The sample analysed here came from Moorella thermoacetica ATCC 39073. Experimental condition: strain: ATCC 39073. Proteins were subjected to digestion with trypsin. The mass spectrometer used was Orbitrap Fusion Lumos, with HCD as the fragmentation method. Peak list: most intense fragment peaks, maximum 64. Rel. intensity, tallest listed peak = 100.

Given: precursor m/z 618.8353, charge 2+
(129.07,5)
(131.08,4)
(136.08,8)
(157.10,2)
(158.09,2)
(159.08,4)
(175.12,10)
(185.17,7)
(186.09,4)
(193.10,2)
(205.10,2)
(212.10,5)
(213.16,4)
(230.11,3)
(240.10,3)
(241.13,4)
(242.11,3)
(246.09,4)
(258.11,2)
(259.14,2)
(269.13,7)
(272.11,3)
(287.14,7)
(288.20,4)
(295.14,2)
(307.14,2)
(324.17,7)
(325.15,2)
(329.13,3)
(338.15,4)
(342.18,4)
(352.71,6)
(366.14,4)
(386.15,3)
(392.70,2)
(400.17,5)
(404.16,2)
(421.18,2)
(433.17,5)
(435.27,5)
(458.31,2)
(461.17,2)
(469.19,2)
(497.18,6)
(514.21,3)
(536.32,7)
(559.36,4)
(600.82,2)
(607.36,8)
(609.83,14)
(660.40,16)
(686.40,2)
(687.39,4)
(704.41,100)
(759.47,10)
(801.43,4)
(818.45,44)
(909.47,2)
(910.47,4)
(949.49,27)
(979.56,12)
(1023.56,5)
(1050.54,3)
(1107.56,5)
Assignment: QEGYVTTLLGR 98%
Mods: none; Calculated monoisotopic mass: 1235.6510 Da; Error: +4.1 ppm; Matched intensity: 21%; Bond coverage: 6 of 10; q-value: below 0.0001; Measured neutral mass: 1235.656 Da; Order not fixed by the main ion series: Q1-E2, G3-Y4, L8-G10
Peak assignments:
* 136.08 = imm(Y)
* 158.09 = y1-NH3
* 175.12 = y1
* 230.11 = a2
* 240.10 = b2-H2O
* 258.11 = b2
* 287.14 = a3
* 458.31 = y4
* 461.17 = b4-NH3
* 559.36 = y5
* 609.83 = p-H2O²⁺
* 660.40 = y6
* 759.47 = y7
* 979.56 = y9
Probable co-eluting peptide: GAGTMNPATFLR, charge 2, m/z 618.31; its peaks: b2 129.07, b3 186.09, y2 288.20, y3 435.27, y4 536.32, y5 607.36, y6 704.41, y7 818.45, y8 949.49, y9 1050.54, y10 1107.56